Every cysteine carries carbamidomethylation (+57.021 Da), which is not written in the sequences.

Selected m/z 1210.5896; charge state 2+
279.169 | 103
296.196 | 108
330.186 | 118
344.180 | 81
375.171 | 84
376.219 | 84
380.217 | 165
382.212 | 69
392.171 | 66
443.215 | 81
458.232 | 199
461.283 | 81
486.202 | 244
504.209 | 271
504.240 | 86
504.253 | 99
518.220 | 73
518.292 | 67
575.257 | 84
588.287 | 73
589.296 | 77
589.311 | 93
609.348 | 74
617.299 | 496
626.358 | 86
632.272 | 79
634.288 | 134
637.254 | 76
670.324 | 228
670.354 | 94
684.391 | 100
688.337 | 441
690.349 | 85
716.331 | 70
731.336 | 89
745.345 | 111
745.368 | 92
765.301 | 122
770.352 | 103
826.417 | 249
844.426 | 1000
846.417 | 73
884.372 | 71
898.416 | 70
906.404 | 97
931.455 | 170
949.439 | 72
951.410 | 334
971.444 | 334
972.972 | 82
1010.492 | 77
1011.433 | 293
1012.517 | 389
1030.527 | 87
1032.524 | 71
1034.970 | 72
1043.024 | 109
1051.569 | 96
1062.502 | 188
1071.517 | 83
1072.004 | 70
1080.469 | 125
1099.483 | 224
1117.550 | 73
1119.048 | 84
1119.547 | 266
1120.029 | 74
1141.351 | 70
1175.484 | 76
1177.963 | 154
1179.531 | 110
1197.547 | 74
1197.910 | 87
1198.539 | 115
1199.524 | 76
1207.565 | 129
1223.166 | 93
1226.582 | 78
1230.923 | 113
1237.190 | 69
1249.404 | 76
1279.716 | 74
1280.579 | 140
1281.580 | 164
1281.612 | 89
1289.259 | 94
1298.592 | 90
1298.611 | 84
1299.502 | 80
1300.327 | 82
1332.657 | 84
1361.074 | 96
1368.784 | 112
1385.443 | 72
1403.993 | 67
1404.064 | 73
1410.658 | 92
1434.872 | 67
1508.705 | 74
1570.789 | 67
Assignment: CLTEIAGVSVSQYEEQFVTLF
Probability: 99%
Mods: only the fixed ones
Calculated mass: 2419.1617 Da
Error: +1.2 ppm
Explained intensity: 34%
Backbone bonds with an ion: 13 of 20
Peptide ends: one end was not made by the enzyme
Stretches of unproven order: C1-T3, Q12-Y13, E14-Q16, F17-V18, L20-F21
Ion assignments:
- 844.426: b8
- 617.299: b5
- 688.337: b6
- 1012.517: y8
- 504.209: b4
- 826.417: b8-H2O
- 486.202: b4-H2O
- 670.324: b6-H2O
- 931.455: b9
- 380.217: y3
- 745.345: b7
- 279.169: y2
- 1030.527: b10
- 626.358: y5
- 375.171: b3
- 344.180: internal-LTE
- 461.283: y4-H2O
- 1117.550: b11

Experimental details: organism=Homo sapiens. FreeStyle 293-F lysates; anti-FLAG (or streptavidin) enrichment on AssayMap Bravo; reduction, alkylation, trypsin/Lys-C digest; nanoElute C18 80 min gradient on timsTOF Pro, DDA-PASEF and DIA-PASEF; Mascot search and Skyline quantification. Conditions of this sample: strain: FreeStyle 293-F; material: cells; treatment: glucagon (1-29); dose: 1 µM; time: 10 min. The protein sample was treated with trypsin for digestion.